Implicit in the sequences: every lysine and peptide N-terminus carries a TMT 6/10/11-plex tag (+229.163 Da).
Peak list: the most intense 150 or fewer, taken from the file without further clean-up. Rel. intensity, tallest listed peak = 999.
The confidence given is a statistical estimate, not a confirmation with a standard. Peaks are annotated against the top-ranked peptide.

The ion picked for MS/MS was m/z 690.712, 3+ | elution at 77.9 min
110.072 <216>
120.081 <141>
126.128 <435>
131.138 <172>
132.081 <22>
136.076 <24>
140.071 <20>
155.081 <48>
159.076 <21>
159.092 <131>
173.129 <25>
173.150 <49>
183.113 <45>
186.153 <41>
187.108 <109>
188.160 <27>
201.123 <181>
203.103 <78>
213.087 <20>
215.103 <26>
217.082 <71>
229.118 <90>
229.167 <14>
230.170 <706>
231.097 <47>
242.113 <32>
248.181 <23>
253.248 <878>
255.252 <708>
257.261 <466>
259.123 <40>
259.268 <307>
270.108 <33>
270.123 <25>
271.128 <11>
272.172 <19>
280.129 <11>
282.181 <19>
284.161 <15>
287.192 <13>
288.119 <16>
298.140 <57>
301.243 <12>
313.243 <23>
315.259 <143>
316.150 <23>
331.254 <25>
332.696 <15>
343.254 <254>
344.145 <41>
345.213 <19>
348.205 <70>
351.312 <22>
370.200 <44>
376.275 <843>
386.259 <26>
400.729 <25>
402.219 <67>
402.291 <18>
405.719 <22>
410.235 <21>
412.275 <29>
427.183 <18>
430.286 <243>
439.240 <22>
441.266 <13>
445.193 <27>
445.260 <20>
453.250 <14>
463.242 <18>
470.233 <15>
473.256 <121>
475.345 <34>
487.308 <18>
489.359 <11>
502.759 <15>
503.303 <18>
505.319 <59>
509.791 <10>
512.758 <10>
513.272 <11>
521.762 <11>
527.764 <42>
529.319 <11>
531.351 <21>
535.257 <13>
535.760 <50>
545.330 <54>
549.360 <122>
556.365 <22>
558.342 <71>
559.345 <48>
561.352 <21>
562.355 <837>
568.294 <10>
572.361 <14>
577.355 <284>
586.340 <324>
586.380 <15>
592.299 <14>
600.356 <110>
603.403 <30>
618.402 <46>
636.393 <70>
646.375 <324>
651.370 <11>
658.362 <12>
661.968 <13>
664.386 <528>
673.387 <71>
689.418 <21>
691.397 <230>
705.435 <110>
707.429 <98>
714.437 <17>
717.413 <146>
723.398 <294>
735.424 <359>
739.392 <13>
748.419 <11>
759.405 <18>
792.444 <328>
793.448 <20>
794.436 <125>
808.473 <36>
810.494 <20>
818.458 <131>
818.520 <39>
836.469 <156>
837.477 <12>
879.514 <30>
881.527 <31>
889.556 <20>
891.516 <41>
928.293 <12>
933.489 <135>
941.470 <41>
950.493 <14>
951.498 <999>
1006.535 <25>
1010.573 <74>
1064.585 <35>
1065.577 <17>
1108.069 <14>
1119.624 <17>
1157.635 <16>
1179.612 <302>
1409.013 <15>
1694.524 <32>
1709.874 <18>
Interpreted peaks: imm F at 120.081, reporter at 126.128, reporter at 131.138, internal SA at 159.076, imm W at 159.092, internal VT-CO at 173.129, internal VT-H2O at 183.113, internal DV-CO at 187.108, internal VT at 201.123, internal TE-CO at 203.103, internal TE-H2O at 213.087, internal DV at 215.103, internal TD at 217.082, internal DI at 229.118, cleaved tag at 230.170, internal TE at 231.097, internal ATD-H2O at 270.108, internal ATD at 288.119, internal DVT-H2O at 298.140, a1 at 315.259, internal DVT at 316.150, b1 at 343.254, internal DID at 344.145, y1 at 376.275, a2 at 402.291, b2-H2O at 412.275, b2 at 430.286, internal TDID at 445.193, y2-NH3 at 545.330, a3 at 549.360, y2 at 562.355, b3 at 577.355, a4 at 636.393, b4-H2O at 646.375, b4 at 664.386, y3-H2O at 673.387, a5 at 707.429, b5-H2O at 717.413, b5 at 735.424, y4 at 792.444, y4 13C at 793.448, a6 at 808.473, b6-H2O at 818.458, b6 at 836.469, b6 13C at 837.477, y5 at 891.516, b7-H2O at 933.489, b7 at 951.498, y6 at 1006.535, b8 at 1064.585, y7 at 1119.624, b9 at 1179.612
Assignment: ISFSATDIDVTEWK
Conf.: 0.99
Modifications: only the fixed ones; Theoretical neutral mass: 2069.1087 Da; Matched intensity: 60%; Cleavages seen: 12 of 13; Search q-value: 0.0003; Source protein: Cytosol aminopeptidase domain-containing protein (KIW84_040262, A0A9D4X719); Species: Pisum sativum; Precursor neutral mass: 2069.114 Da

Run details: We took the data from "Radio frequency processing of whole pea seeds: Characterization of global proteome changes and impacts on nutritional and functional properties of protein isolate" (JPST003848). In terms of species, the sample is from Lathyrus oleraceus subsp. oleraceus. Recorded for this sample: material: seed protein isolate. Digestion enzyme: trypsin. Run on Q Exactive.